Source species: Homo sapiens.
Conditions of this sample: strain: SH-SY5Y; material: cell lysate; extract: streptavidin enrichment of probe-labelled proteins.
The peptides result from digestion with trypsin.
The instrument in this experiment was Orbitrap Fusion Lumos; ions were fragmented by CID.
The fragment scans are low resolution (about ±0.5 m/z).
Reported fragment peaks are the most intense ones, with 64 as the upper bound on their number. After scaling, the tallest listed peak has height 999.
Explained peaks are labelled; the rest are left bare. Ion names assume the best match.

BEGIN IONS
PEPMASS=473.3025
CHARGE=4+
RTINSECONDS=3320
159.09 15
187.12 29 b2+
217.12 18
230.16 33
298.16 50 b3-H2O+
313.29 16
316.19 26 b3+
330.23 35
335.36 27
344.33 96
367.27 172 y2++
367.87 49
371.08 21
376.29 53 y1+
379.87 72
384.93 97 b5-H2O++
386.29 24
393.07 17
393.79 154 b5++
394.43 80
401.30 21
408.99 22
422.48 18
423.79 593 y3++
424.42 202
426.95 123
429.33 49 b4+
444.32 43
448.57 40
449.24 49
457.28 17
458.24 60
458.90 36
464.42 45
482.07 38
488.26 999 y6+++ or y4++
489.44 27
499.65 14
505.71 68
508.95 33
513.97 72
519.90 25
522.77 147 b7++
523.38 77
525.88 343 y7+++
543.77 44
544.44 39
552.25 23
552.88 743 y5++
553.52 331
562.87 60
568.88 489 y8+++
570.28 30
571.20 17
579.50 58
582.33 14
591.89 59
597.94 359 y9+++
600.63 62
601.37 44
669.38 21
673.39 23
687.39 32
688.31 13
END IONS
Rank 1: VSELK[TMT6plex]EELK[TMT6plex]K[TMT6plex] (very high)
PTMs: a TMT 6/10/11-plex tag on K5, a TMT 6/10/11-plex tag on K9 and a TMT 6/10/11-plex tag on K10 | Calculated mass: 1889.1806 Da | Matched intensity: 64% | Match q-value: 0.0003 | Taxon: Homo sapiens | Stretches of unproven order: none